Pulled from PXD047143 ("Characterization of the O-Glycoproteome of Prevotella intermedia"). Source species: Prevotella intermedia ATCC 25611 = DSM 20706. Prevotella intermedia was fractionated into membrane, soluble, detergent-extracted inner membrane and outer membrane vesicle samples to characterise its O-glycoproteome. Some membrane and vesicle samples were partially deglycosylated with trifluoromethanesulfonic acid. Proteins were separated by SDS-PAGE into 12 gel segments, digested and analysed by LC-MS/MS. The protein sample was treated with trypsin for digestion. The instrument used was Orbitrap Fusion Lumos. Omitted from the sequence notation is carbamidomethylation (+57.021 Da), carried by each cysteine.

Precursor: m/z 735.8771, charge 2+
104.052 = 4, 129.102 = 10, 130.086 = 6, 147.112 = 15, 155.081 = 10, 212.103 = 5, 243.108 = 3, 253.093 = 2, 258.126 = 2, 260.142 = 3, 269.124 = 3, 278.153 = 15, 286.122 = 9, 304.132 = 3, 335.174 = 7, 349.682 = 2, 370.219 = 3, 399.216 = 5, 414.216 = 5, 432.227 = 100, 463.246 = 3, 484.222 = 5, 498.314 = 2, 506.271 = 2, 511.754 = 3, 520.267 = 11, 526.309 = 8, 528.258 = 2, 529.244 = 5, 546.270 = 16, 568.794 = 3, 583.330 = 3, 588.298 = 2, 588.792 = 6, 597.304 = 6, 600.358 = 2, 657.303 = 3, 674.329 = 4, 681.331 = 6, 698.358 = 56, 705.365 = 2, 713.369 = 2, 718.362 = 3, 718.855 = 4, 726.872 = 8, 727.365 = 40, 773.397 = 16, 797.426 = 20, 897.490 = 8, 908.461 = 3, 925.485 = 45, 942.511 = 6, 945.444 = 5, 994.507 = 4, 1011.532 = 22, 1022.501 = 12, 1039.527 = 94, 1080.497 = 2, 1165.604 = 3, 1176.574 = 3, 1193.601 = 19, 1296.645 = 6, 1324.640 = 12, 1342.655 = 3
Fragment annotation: 104.05 Imm-M, 129.10 y1-H2O, 130.09 y1-NH3, 147.11 y1, 155.08 int. PG, 212.10 int. NP, 243.11 int. QN, 260.14 y2-H2O, 269.12 int. NPG, 278.15 y2, 286.12 int. PGM, 335.17 y3, 349.68 b7++, 370.22 b3, 399.22 b8++, 414.22 y4-H2O, 432.23 y4, 463.25 b9++, 498.31 a5, 511.75 b10-NH3++, 520.27 b10++, 526.31 b5, 529.24 y5-NH3, 546.27 y5, 568.79 b11++, 583.33 b6, 588.30 b12-H2O++, 588.79 b12-NH3++, 597.30 b12++, 657.30 y6-NH3, 674.33 y6, 681.33 b7-NH3, 698.36 b7, 726.87 precursor-H2O++, 727.37 precursor-NH3++, 773.40 y7, 797.43 b8, 897.49 a9, 908.46 b9-NH3, 925.49 b9, 945.44 y9, 1011.53 a10, 1022.50 b10-NH3, 1039.53 b10, 1165.60 a12, 1176.57 b12-NH3, 1193.60 b12, 1296.65 y13-H2O, 1324.64 b13
Leading candidate: RVNGVGDVQNPGMK
Match confidence: 99%
Mods: none | Elemental formula: C60H103N21O20S | Mass error: -0.8 ppm | Measured neutral mass: 1469.740 Da